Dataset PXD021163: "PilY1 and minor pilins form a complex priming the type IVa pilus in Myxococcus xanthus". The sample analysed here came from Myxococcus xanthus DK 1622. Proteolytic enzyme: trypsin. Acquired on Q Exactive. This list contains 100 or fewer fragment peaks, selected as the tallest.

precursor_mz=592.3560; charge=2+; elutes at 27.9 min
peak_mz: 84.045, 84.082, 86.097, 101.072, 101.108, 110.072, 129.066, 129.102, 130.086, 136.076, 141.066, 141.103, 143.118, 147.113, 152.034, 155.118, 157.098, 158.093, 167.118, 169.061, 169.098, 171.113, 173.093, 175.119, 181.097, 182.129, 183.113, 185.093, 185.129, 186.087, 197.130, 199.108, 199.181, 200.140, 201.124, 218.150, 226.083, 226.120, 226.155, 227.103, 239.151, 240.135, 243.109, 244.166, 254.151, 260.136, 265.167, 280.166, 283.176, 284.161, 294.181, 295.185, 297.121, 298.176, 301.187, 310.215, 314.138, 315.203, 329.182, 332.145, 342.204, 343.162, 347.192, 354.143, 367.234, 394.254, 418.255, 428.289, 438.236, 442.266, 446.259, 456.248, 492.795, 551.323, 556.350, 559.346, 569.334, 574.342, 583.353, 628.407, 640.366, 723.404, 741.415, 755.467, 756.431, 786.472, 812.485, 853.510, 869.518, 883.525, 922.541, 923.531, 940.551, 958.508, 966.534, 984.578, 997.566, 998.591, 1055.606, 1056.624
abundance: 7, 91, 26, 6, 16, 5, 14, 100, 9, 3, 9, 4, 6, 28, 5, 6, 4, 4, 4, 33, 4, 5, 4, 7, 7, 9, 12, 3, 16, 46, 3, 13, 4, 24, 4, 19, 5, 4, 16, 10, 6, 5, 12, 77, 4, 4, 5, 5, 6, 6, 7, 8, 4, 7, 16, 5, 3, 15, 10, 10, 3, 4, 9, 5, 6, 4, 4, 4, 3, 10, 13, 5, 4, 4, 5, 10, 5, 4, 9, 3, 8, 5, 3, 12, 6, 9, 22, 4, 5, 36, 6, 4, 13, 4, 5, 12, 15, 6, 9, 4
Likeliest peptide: KATPSASLLAPK - 99%
Molecular formula: C53H94N14O16 | Error: +0.2 ppm | Matched intensity: 54% | Bond coverage: 9 of 11 | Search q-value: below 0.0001 | Species: Myxococcus xanthus
Assignments: 84.082: Imm-K-NH3, 86.097: Imm-L/I, 101.108: a1, 129.102: y1-H2O, 130.086: y1-NH3, 147.113: y1, 182.129: b2-H2O, 183.113: b2-NH3, 200.140: b2, 226.155: y2-H2O, 244.166: y2, 283.176: b3-H2O, 284.161: b3-NH3, 298.176: y3-NH3, 301.187: b3, 315.203: y3, 343.162: PSAS internal, 428.289: y4, 442.266: y9++, 456.248: PSASL internal, 492.795: y10++, 569.334: PSASLL internal, 583.353: precursor-H2O++, 628.407: y6, 756.431: b8, 786.472: y8, 869.518: b9, 883.525: y9, 922.541: b10-H2O, 923.531: b10-NH3, 940.551: b10, 984.578: y10, 1055.606: y11
Likely interfering peptide: GQGQGPVLVEAK (2+, m/z 591.83): 186.087: b2, 218.150: y2, 243.109: b3, 347.192: y3, 446.259: y4, 559.346: y5, 755.467: y7, 812.485: y8, 997.566: y10